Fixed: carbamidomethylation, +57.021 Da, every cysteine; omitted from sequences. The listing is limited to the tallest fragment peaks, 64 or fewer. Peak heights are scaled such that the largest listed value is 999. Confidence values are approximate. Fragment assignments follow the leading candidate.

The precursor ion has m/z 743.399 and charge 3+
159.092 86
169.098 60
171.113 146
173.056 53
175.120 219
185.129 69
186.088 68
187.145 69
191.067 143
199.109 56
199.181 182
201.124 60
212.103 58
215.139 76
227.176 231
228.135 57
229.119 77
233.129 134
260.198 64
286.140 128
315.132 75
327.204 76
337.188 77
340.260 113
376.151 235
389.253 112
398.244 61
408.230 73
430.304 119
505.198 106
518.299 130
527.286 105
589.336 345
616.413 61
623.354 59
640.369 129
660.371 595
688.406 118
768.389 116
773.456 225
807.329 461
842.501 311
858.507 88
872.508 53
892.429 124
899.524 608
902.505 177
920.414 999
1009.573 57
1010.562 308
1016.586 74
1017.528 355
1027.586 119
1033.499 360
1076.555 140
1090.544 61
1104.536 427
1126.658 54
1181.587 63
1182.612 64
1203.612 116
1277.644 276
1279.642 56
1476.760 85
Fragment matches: y1+ = 175.12, a2+ = 199.18, b2+ = 227.18, int(NAE) = 315.13, int(IVN) = 327.20, b3+ = 340.26, int(PYD) = 376.15, y3+ = 389.25, int(IVNA) = 398.24, int(PYDE) = 505.20, y4+ = 518.30, y5+ = 589.34, y6+ = 660.37, y7+ = 773.46, y8+ = 902.51, y9+ = 1017.53, y11+ = 1277.64
Leading candidate: LIIVNAEPTPYDELAAETIR, 0.99
Modifications: none; Share of listed intensity explained: 34%; From protein: protein acetyllysine N-acetyltransferase (cobB2, A0ABY3YWA5); Position in protein: 220-239; Organism: Streptomyces rimosus; Observed mass: 2227.175 Da

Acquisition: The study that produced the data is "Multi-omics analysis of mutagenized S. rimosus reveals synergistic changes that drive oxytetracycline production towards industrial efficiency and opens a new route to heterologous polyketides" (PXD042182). Sample: Streptomyces rimosus subsp. rimosus. Conditions of this sample: material: cells. The proteins were cleaved with trypsin. Spectra from Q Exactive HF. Fragment m/z values are singly charged equivalents where a charge could be assigned, and as recorded otherwise.